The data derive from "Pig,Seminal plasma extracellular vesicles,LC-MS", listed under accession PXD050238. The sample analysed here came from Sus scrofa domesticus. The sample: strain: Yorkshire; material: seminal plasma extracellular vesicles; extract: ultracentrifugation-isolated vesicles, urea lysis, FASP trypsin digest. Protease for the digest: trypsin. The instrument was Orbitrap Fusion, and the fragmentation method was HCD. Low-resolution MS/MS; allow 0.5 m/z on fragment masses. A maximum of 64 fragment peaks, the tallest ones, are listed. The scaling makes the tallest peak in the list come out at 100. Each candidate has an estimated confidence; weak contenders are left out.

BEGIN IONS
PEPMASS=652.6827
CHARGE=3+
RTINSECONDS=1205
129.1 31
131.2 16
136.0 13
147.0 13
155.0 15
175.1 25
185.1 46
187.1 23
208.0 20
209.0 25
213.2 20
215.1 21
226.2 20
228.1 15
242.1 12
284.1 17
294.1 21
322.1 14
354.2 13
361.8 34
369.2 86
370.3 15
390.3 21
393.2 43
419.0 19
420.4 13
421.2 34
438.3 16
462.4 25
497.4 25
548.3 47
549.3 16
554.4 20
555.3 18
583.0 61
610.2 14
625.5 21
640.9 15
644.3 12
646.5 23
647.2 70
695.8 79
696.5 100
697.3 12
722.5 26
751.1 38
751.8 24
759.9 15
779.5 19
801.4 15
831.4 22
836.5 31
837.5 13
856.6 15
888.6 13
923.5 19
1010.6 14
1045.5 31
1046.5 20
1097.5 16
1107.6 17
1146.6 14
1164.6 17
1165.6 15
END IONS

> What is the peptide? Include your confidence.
{"QPLVQPEGPSSGGPGAKPPR": "99%"}

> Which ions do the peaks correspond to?
| m/z | ion |
|---|---|
| 175.1 | y1 |
| 369.2 | y3 |
| 185.1 | y3++ |
| 497.4 | y4 |
| 625.5 | y6 |
| 722.5 | y7 |
| 361.8 | y7++ |
| 779.5 | y8 |
| 390.3 | y8++ |
| 836.5 | y9 |
| 923.5 | y10 |
| 462.4 | y10++ |
| 1010.6 | y11 |
| 1107.6 | y12 |
| 554.4 | y12++ |
| 1164.6 | y13 |
| 583.0 | y13++ |
| 695.8 | y15++ |
| 759.9 | y16++ |
| 610.2 | y19+++ |
| 226.2 | b2 |
| 438.3 | b4 |
| 1146.6 | y13-H2O |
| 420.4 | b4-H2O |
| 421.2 | b4-NH3 |
| 548.3 | b5-H2O |
| 831.4 | b8-H2O |
| 370.3 | y3 M+1 |
| 837.5 | y9 M+1 |
| 1165.6 | y13 M+1 |

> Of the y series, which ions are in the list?
y1, y3, y4, y6, y7, y8, y9, y10, y11, y12, y13, y15, y16 and y19.

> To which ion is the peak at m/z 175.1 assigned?
That peak, m/z 175.1, is y1: the last residue (R), charge 1+.